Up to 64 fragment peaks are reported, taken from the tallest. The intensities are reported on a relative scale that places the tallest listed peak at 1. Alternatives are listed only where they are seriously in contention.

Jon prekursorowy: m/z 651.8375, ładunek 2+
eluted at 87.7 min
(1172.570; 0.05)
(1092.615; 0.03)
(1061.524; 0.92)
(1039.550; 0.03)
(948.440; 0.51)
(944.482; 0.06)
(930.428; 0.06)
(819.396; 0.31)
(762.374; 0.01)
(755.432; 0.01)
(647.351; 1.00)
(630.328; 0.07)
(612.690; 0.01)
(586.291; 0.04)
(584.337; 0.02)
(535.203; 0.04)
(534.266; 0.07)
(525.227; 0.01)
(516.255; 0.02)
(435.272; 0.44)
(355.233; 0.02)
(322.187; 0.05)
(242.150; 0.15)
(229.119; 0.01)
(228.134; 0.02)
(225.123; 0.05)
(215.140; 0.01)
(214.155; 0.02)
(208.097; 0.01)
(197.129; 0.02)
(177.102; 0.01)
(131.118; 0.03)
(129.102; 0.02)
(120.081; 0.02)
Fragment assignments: {"435.272": "y(3) +FRL", "647.351": "y(5) +PD", "762.374": "y(6) +D", "819.396": "y(7) +G", "948.440": "y(8) +E", "1061.524": "y(9) +I", "242.150": "b(2) +IQ", "355.233": "b(3) +I", "586.291": "b(10)^2+", "630.328": "y(5)-NH3", "930.428": "y(8)-H2O", "225.123": "b(2)-NH3", "214.155": "a(2)", "516.255": "int PDFR", "120.081": "F immonium"}
Best candidate: IQIEGDPDFRL (prob. 99%)
Molecular formula: C58H91N15O19
Theoretical neutral mass: 1301.6616 Da
Error: -0.9 ppm
Cleavages seen: 7 of 10
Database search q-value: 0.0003
Species: Mus musculus

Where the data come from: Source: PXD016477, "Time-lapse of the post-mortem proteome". Species: Mus musculus. Recorded for this sample: strain: CBB6F1; material: mandible (dentary); genotype: wild type; treatment: post-mortem at 21 °C; time: 24 h post-mortem. Proteins were cut into peptides with trypsin. Which instrument? Q Exactive.